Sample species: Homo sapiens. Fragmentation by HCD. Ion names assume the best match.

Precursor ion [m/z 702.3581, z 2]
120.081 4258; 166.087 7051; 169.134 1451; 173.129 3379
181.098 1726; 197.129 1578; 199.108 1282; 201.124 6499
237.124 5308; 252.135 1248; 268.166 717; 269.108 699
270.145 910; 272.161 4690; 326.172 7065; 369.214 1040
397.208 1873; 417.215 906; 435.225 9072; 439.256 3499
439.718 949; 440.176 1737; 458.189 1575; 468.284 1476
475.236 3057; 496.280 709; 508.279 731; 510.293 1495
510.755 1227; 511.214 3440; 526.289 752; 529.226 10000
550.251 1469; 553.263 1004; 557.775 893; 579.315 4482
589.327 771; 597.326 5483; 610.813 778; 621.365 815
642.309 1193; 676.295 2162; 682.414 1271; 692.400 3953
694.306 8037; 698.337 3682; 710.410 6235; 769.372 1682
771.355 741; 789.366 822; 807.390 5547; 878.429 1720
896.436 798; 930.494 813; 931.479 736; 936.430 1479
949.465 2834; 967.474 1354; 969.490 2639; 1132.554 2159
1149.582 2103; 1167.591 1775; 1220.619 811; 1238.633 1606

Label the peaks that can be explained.
mz,ion
120.081,imm. F
166.087,y1
169.134,int(PV-CO)
173.129,a2
181.098,int(PT-H2O)
197.129,int(PV)
199.108,int(PT)
201.124,b2
237.124,y2
252.135,int(PTA-H2O)
268.166,int(APV)
270.145,int(PTA)
272.161,b3
326.172,int(PVE)
369.214,b4
397.208,int(APVE)
417.215,y4-H2O
435.225,y4
439.256,int(PVEI)
468.284,b5
496.280,int(PVEIG)
550.251,y5
579.315,b6-H2O
597.326,b6
676.295,y7-H2O
682.414,a7
692.400,b7-H2O
694.306,y7
710.410,b7
807.390,y8
936.430,y9
969.490,b10
1132.554,y11
1149.582,b12-H2O
1167.591,b12
1220.619,b13-H2O
1238.633,b13

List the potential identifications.
SIAPVEIGSDPTAF
P(correct): 99%
Also possible: none